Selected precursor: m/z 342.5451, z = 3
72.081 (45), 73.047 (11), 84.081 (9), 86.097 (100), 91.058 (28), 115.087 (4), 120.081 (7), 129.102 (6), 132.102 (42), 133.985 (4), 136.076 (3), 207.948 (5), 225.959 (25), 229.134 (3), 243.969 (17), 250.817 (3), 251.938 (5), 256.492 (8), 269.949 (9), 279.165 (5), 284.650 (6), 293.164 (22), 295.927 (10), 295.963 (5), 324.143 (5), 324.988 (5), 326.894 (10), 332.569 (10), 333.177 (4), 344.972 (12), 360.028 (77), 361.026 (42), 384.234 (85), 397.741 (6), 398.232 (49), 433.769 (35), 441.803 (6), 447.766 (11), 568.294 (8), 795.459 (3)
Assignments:
132.10: y(1) +L
229.13: b(4)++
293.16: b(5)++ +Q
795.46: b(7) +PL
398.23: b(7)++
447.77: b(8)++ +V
568.29: b(5)-NH3
284.65: b(5)-NH3++
333.18: b(6)-NH3++
72.08: immonium V
86.10: immonium L/I
Proposed peptide: GRSRQPLVL
Estimated confidence: near certain, 98%
Elemental formula: C44H80N16O12; Calculated monoisotopic mass: 1024.6142 Da; Share of listed intensity explained: 39%; Backbone bonds with an ion: 4 of 8; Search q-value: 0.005; Precursor neutral mass: 1024.613 Da

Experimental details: Biological source: Homo sapiens. Measurement was carried out with no protease digestion. Spectra were acquired on Q Exactive HF.